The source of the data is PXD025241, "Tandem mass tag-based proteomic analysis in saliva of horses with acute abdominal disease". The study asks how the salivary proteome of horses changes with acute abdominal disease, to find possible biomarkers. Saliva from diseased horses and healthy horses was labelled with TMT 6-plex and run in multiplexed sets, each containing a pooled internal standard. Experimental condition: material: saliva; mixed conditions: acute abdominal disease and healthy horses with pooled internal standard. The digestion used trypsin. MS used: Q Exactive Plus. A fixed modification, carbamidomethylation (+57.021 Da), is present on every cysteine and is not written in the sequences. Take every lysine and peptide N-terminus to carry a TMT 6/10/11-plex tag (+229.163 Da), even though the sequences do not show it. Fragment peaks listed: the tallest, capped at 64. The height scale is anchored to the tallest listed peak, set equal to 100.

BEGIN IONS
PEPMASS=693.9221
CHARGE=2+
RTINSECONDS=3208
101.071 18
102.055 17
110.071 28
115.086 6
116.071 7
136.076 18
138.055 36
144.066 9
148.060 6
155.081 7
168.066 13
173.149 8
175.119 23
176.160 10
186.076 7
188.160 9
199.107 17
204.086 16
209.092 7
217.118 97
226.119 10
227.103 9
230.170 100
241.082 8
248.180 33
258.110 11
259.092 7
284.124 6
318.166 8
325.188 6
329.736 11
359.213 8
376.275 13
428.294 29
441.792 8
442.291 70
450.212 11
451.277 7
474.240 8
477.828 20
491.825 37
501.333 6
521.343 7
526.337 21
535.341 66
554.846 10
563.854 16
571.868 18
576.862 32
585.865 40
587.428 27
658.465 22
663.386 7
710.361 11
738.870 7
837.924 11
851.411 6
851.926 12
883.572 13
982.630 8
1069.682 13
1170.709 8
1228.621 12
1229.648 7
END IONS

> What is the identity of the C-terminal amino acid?
Threonine [T].

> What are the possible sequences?
KAPQVSTPT
Conf.: 99%

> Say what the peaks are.
217.118 = y2, 318.166 = y3, 587.428 = b1, 658.465 = b2, 883.572 = b4, 442.291 = b4^2, 491.825 = b5^2, 1069.682 = b6, 535.341 = b6^2, 585.865 = b7^2, 102.055 = y1-H2O, 199.107 = y2-H2O, 526.337 = b6-H2O^2, 576.862 = b7-H2O^2, 226.119 = internal-PQ, 325.188 = internal-PQV, 101.071 = imm. Q, 230.170 = cleaved tag

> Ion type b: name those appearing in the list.
b1, b2, b4, b5, b6 and b7.

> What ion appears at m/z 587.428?
mz=587.428; ion=b1; description=the first residue (K), charge 1+